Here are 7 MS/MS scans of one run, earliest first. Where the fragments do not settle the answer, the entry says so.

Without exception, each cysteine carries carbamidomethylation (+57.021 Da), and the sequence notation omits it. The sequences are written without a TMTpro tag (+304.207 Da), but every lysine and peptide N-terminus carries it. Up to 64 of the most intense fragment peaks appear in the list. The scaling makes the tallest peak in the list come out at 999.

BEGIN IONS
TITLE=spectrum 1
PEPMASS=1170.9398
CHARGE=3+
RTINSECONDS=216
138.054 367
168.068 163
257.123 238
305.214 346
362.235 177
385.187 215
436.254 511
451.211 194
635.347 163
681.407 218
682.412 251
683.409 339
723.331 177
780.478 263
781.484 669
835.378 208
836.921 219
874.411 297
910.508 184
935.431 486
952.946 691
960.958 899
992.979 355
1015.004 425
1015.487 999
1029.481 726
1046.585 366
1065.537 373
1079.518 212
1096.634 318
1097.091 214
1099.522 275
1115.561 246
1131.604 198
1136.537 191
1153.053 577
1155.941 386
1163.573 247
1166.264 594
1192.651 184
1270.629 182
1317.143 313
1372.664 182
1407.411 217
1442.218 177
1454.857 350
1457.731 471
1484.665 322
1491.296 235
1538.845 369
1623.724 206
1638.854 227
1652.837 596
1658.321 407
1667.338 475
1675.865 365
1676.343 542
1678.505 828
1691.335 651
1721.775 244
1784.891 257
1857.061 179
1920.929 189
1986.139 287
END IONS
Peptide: MPSHQGAEQQQQ(deam)QHHVFISQVVTEK, less likely, 15% or MPSHQGAEQQQQQ(deam)HHVFISQVVTEK, less likely, 15% or MPSHQGAEQQQ(deam)QQHHVFISQVVTEK, less likely, 15% or MPSHQGAEQQ(deam)QQQHHVFISQVVTEK, less likely, 10% or another sequence or form, about even, 45%
Peak annotations under the best match: 960.958 [b14^2]; 1029.481 [b15^2]; 436.254 [b1]; 1457.731 [b23-NH3^2]; 305.214 [cleaved tag]; 780.478 [y4]; 681.407 [y3]; 1920.929 [b14]; 1270.629 [b9]

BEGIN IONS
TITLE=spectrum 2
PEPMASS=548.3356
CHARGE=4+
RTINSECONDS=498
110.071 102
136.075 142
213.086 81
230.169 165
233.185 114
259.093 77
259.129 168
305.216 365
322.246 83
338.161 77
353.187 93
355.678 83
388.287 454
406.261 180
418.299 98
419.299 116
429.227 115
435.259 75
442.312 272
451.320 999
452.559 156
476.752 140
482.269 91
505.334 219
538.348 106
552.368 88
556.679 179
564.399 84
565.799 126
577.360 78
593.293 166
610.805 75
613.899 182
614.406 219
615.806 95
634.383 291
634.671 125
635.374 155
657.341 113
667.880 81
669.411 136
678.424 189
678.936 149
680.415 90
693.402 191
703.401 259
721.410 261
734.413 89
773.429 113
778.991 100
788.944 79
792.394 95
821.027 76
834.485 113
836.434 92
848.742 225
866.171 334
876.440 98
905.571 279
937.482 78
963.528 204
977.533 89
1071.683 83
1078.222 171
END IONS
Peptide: TVESLEETLKK via the M+1 peak, almost certain, 99%
Peak annotations: 451.320 [y1]; 305.216 [cleaved tag]; 634.383 [b3]; 442.312 [y2^2]; 721.410 [b4]; 703.401 [b4-H2O]; 505.334 [b2]; 614.406 [y5^2 13C]; 963.528 [b6]; 678.424 [y6^2]; 613.899 [y5^2]; 406.261 [b1]; 669.411 [y6-H2O^2]; 834.485 [b5]

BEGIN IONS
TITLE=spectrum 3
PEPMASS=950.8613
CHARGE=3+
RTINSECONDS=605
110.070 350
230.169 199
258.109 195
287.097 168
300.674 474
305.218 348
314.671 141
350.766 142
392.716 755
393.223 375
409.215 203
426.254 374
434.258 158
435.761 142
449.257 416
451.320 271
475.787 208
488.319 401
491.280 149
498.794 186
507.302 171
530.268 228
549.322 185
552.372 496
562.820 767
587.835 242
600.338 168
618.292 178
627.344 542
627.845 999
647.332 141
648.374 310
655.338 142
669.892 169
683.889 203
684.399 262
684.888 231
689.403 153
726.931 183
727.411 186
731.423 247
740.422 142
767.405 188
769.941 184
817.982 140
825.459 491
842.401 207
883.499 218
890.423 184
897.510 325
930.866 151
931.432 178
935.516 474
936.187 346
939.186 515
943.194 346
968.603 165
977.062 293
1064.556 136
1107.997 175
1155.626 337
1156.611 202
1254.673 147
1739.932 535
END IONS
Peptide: EGHVGLVQELLGRGSSVDSATK via the M+3 peak, more likely than not, 80% or EGHVGLVQ(deam)ELLGRGSSVDSATK via the M+2 peak, less likely, 10%
Peak annotations under the best match: 627.845 [b9^2 13C]; 562.820 [b8^2]; 392.716 [b5^2]; 627.344 [b9^2]; 552.372 [y2]; 825.459 [y5]; 449.257 [b6^2]; 110.070 [H immonium]; 1155.626 [y9]; 897.510 [b6]; 451.320 [y1]; 731.423 [b11-H2O^2]; 683.889 [b10^2]; 498.794 [b7^2]; 727.411 [b4]; 600.338 [a3]; 434.258 [b1]; 491.280 [b2]; 740.422 [b11^2]; 314.671 [b3^2]

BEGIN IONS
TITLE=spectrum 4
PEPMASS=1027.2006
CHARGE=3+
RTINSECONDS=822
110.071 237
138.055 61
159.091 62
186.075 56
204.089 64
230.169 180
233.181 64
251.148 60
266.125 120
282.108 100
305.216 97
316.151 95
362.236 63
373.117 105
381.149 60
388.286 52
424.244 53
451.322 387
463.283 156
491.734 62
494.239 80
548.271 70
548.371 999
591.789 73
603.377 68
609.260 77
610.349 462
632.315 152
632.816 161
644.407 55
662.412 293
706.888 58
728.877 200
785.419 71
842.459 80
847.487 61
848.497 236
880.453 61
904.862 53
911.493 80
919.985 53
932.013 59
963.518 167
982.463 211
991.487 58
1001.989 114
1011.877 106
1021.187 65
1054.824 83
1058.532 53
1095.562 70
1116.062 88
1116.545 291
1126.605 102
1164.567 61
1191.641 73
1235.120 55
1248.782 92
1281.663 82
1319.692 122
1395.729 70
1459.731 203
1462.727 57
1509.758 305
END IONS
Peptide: GTFPCDISVLDIHQDLDWNPK via the M+1 peak, almost certain, 99%
Peak annotations: 548.371 [y2]; 610.349 [b3]; 451.322 [y1]; 1509.758 [b11]; 662.412 [y3]; 110.071 [H immonium]; 848.497 [y4]; 982.463 [b6]; 728.877 [y9^2]; 963.518 [y5]; 463.283 [b2]; 1319.692 [y8]; 266.125 [int HQ]; 1001.989 [b15^2]; 373.117 [int PCD]; 305.216 [cleaved tag]; 316.151 [int DIS]; 1116.062 [b17^2]; 1281.663 [b9]; 494.239 [int DIHQ]; 1191.641 [y7]; 785.419 [y10^2]; 1095.562 [b7]; 1021.187 [prec-NH3^3]; 362.236 [b1]; 159.091 [W immonium]; 1164.567 [b8-H2O]; 880.453 [b13^2]; 251.148 [int IH]; 381.149 [int HQD]; 644.407 [y3-H2O]; 1235.120 [y18^2]; 1058.532 [b16^2]

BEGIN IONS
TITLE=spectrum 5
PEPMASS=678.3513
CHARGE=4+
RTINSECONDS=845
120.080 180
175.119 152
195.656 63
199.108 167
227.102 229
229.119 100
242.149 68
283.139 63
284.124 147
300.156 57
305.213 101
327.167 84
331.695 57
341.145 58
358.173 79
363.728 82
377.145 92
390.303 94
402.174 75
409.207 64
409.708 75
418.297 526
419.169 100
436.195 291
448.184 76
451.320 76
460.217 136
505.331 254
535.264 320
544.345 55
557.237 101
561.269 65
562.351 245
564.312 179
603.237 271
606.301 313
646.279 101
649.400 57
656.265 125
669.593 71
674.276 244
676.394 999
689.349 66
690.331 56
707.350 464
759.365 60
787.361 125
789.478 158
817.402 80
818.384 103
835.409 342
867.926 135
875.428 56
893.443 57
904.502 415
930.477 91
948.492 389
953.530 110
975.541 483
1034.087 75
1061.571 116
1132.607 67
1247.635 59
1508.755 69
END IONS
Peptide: ISGNLDAPEGGFDAILQTAVCTR via the M+1 peak, almost certain, 99%
Peak annotations: 676.394 [b4]; 418.297 [b1]; 975.541 [b7]; 707.350 [y6]; 904.502 [b6]; 948.492 [y8]; 835.409 [y7]; 535.264 [y4]; 606.301 [y5]; 436.195 [y3]; 603.237 [int PEGGFD]; 505.331 [b2]; 562.351 [b3]; 227.102 [int PE]; 120.080 [F immonium]; 199.108 [int PE-CO]; 789.478 [b5]; 175.119 [y1]; 284.124 [int DAP]; 867.926 [y16^2]; 1061.571 [y9]; 818.384 [y7-NH3]; 305.213 [cleaved tag]; 419.169 [y3-NH3]; 229.119 [int LD]; 390.303 [a1]; 377.145 [int GGFD]; 930.477 [y8-H2O]; 817.402 [y7-H2O]; 1508.755 [y14]; 242.149 [int LQ]; 1132.607 [y10]; 1247.635 [y11]; 341.145 [int PEGG]; 300.156 [int LDA]; 544.345 [b3-H2O]

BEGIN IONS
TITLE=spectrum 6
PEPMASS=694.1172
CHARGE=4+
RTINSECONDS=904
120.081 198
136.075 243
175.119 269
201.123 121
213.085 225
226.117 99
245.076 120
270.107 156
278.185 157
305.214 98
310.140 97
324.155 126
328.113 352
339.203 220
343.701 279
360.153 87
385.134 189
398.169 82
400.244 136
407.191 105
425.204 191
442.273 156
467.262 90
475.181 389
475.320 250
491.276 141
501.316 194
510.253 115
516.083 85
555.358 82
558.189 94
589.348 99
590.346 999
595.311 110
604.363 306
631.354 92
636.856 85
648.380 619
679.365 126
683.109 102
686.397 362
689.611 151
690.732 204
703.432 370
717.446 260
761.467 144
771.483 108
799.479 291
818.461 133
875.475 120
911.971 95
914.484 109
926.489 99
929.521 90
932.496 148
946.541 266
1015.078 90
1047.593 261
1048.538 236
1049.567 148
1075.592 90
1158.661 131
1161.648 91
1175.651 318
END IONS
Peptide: GLDLN(deam)GGPDDPLQQTGQLFGGLVR via the M+1 peak, highly likely, 90%
Peak annotations: 590.346 [b3]; 648.380 [y6]; 703.432 [b4]; 328.113 [int PDD]; 1175.651 [y11]; 175.119 [y1]; 946.541 [y9]; 1047.593 [y10]; 475.320 [b2]; 213.085 [int PD]; 339.203 [int PLQ]; 120.081 [F immonium]; 501.316 [y5]; 385.134 [int GPDD]; 270.107 [int GPD]; 689.611 [prec-NH3^4]; 932.496 [b7]; 761.467 [y7]; 818.461 [b5]; 875.475 [b6]; 914.484 [b7-H2O]; 305.214 [cleaved tag]; 911.971 [y17-H2O^2]; 631.354 [y6-NH3]; 467.262 [int PLQQ]; 929.521 [y9-NH3]

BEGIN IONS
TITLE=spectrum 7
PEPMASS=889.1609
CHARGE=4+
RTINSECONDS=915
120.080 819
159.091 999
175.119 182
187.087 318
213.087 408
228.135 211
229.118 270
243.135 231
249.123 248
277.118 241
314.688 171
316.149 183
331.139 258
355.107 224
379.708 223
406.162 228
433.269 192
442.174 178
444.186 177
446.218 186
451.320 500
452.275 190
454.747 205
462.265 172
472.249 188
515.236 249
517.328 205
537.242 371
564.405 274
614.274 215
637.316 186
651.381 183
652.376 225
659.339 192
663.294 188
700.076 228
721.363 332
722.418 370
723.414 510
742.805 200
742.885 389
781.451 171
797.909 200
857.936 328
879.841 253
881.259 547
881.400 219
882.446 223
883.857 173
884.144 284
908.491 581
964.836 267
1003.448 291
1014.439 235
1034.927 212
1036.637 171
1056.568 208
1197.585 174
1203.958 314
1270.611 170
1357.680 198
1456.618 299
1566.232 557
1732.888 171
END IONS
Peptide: QFAAWFEEAVQCPDIGEANAMCLATCTR via the M+3 peak, highly likely, 90%
Peak annotations: 159.091 [W immonium]; 120.080 [F immonium]; 908.491 [b5]; 537.242 [y4]; 722.418 [b4]; 721.363 [y6]; 884.144 [prec-NH3^4]; 406.162 [int FEE]; 881.400 [y7]; 433.269 [b1]; 651.381 [b3]; 175.119 [y1]

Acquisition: Source organism: Homo sapiens. Sample details: run type: fraction series; material: spinal cord tissue; extract: high-pH reversed-phase peptide fraction; fraction: 87. Cleavage enzyme: trypsin. Instrument and fragmentation method: Orbitrap Astral, HCD.